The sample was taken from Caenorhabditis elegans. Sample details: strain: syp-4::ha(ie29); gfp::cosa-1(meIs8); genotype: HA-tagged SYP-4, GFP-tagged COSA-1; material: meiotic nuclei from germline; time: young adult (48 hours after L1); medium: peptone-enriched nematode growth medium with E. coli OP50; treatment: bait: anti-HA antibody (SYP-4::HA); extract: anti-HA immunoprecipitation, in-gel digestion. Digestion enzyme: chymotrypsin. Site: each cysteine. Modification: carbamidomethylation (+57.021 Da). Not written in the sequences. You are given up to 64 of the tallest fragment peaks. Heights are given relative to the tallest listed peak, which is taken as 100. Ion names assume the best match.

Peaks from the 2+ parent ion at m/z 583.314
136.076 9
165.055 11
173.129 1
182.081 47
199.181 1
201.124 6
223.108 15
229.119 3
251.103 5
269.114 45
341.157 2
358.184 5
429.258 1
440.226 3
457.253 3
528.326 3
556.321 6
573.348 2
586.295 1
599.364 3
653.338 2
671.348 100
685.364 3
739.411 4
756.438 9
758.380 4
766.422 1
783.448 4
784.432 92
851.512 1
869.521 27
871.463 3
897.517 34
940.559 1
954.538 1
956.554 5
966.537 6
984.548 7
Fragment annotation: 182.081: y1 +Y, 269.114: y2 +S, 358.184: b3 +SNR, 457.253: b4 +V, 556.321: b5 +V, 671.348: b6 +D, 784.432: b7 +L, 897.517: b8 +I, 984.548: b9 +S, 251.103: y2-18, 341.157: b3-17, 440.226: b4-17, 653.338: b6-18, 766.422: b7-18, 966.537: b9-18, 429.258: a4, 528.326: a5, 756.438: a7, 869.521: a8, 956.554: a9, 173.129: int. IS-28, 201.124: int. IS, 229.119: int. DL, 136.076: Imm-Y
Interpretation: SNRVVDLISY
Estimated probability: 0.99
Theoretical neutral mass: 1164.6139 Da | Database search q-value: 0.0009 | Precursor neutral mass: 1164.613 Da